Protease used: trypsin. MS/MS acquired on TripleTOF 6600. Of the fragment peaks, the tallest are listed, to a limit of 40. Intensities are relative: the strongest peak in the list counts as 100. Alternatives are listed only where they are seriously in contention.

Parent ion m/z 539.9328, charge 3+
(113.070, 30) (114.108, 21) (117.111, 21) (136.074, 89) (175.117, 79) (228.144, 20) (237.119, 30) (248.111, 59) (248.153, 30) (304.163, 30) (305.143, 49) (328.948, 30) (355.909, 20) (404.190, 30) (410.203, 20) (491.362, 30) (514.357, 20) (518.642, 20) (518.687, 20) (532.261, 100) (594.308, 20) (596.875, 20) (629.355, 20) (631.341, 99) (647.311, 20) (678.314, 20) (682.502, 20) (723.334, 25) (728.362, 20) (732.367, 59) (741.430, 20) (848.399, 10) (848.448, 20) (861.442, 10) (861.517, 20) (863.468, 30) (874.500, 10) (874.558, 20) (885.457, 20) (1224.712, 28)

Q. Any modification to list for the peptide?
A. Modifications to report: none.

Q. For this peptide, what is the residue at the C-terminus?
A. It is arginine (R).

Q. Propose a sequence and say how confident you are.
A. QHGSLAEYTVVEER
Certainty: 99%

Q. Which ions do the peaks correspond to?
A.
* 175.12 = y_1
* 304.16 = y_2
* 532.26 = y_4
* 631.34 = y_5
* 732.37 = y_6
* 594.31 = b_6
* 723.33 = b_7
* 248.11 = b_2-H2O
* 305.14 = b_3-H2O
* 136.07 = imm(Y)

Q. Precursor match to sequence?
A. The error is -1.8 ppm, given a calculated m/z of 539.9338.

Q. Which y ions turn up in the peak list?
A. y1, y2, y4, y5 and y6.

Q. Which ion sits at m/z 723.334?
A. That peak, m/z 723.334, is b_7: the first 7 residues (QHGSLAE), charge 1+.

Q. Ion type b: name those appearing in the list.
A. b6 and b7.